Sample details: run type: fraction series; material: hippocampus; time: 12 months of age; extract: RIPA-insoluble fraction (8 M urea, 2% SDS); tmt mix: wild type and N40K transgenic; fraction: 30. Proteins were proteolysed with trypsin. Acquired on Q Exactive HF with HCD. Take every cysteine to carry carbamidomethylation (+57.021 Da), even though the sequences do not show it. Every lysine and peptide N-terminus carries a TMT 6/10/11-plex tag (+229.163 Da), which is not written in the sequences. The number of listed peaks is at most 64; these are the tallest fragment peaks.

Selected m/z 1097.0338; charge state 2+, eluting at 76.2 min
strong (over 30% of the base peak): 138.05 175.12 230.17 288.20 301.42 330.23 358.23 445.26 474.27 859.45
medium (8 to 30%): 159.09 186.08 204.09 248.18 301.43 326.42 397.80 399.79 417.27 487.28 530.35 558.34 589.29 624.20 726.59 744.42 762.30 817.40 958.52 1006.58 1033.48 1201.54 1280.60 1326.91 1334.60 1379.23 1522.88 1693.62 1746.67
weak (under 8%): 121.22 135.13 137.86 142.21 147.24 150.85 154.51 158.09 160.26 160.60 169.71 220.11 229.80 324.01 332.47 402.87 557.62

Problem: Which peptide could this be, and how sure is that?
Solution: QSLWDVSDTDVEDGEIR (confidence 99%)

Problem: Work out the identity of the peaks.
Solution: 158.09 is y1-NH3; 159.09 is Imm-W; 175.12 is y1; 230.17 is cleaved tag; 288.20 is y2; 330.23 is a1; 358.23 is b1; 417.27 is a2; 445.26 is b2; 474.27 is y4; 530.35 is a3; 558.34 is b3; 589.29 is y5; 744.42 is b4; 817.40 is y7; 859.45 is b5; 958.52 is b6; 1033.48 is y9; 1334.60 is y12

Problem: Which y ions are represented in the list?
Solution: y1, y2, y4, y5, y7, y9 and y12.